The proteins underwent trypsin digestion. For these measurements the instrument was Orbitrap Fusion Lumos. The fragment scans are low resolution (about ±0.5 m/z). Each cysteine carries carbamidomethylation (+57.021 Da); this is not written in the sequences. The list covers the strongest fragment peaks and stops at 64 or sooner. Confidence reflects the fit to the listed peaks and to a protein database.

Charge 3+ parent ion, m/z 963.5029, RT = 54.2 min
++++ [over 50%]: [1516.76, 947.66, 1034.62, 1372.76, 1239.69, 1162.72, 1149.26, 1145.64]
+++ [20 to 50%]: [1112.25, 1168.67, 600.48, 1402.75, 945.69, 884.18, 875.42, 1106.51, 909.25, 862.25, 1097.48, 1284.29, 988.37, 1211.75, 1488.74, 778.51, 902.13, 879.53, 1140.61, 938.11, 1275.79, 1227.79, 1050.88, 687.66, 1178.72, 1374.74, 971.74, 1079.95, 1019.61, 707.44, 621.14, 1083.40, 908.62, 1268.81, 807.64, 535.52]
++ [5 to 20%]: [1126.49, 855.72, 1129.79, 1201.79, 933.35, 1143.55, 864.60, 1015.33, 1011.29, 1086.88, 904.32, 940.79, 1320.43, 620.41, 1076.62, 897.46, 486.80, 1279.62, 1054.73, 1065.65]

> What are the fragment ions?
y6 600.48; y9 947.66; y10 1034.62; y11 1162.72; y12 1275.79; y13 1372.76; y26+++ 909.25; b6 707.44; b7 778.51; b8 875.42; b9++ 486.80; b10++ 535.52; b11 1168.67; b12 1239.69; b12++ 620.41; b13 1402.75; b14 1516.76; b15++ 807.64; b18++ 971.74; b19-H2O++ 1011.29; b20-H2O++ 1054.73; a12 1211.75

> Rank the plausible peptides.
YSSNVRAPPPVAYNPIQSPSYPLAATK (firm)

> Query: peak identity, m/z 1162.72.
m/z 1162.72 corresponds to y11, i.e. the last 11 residues (QSPSYPLAATK), charge 1+.

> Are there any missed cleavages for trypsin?
1 in total, after R6.

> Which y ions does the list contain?
y6, y9, y10, y11, y12, y13 and y26.